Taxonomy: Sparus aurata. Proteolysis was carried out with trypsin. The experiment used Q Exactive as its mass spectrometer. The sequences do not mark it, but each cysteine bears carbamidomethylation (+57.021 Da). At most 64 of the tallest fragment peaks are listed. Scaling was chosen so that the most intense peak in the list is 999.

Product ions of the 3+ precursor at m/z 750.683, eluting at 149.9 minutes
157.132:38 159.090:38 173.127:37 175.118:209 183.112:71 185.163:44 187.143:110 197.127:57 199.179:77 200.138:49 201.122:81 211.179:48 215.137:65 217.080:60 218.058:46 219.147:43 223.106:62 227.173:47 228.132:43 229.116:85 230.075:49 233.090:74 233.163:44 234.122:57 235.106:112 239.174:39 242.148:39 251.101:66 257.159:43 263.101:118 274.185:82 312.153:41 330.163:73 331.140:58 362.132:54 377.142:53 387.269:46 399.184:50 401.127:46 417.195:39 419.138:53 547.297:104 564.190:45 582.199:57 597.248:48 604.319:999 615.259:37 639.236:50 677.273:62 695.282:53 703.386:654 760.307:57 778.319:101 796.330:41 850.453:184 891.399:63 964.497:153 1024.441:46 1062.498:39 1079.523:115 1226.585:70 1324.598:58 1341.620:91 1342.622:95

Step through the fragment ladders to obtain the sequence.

Taking the precursor at m/z 750.683 with its charge of 3+, we get a neutral mass of 2249.027 Da.

y ladder, starting at 19.018 for water plus a proton, read from the C-terminus:
y1 175.118: +156.100 = R
y2 274.185: +99.067 = V
y3 387.269: +113.084 = L/I
y4 547.297: +160.028 = C(+57.02)
y5 604.319: +57.022 = G
y6 703.386: +99.067 = V
y7 850.453: +147.067 = F
y8 964.497: +114.044 = N
y9 1079.523: +115.026 = D
y10 1226.585: +147.062 = F
y11 1341.620: +115.035 = D
Remainder from the last y ion to MH+: 908.41 = residues left unassigned

b series read N-terminus first; origin at a proton (1.007):
b2 251.101: +250.094 = a gap that may be S + Y (this step gives no order)
b 582.199: +331.098 = residues left unassigned
b 695.282: +113.083 = L/I
b 796.330: +101.048 = T
b 1024.441: +228.111 = a gap that may be D + L/I, or E + V, or M + P (this step gives no order)

Between the cleavages of b 796.330 and y 1341.620, by the precursor mass: 113.09 = L/I

So far the sequence reads <gap 250.094><gap 331.098>LTLDFDNFVGCLVR, with masses in place of the unread parts. L is written for L/I.

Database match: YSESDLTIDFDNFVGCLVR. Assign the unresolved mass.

The gap of 250.094 is YS, calculated 250.095.
The gap of 331.098 is ESD, calculated 331.102.
The peptide's calculated mass is 2249.031 Da.

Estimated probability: 0.99
Ion assignments:
- y1+, 175.118
- internal-LT-CO, 187.143
- internal-LT-H2O, 197.127
- internal-DL-CO, 201.122
- internal-LT, 215.137
- internal-SE, 217.080
- internal-GC, 218.058
- a2+, 223.106
- internal-DL, 229.116
- internal-DN, 230.075
- b2-H2O+, 233.090
- internal-DF-CO, 235.106
- b2+, 251.101
- y2-NH3+, 257.159
- internal-DF, 263.101
- y2+, 274.185
- internal-DLT-H2O, 312.153
- internal-DLT, 330.163
- internal-GCL, 331.140
- b3-H2O+, 362.132
- internal-FDN, 377.142
- y3+, 387.269
- internal-SDLT, 417.195
- internal-SESD, 419.138
- y4+, 547.297
- b5-H2O+, 564.190
- b5+, 582.199
- y5+, 604.319
- b6-H2O+, 677.273
- b6+, 695.282
- y6+, 703.386
- b7-H2O+, 778.319
- b7+, 796.330
- y7+, 850.453
- b8-H2O+, 891.399
- y8+, 964.497
- b9+, 1024.441
- y9-NH3+, 1062.498
- y9+, 1079.523
- y10+, 1226.585
- y11-NH3+, 1324.598
- y11+, 1341.620
- y11+ isotope, 1342.622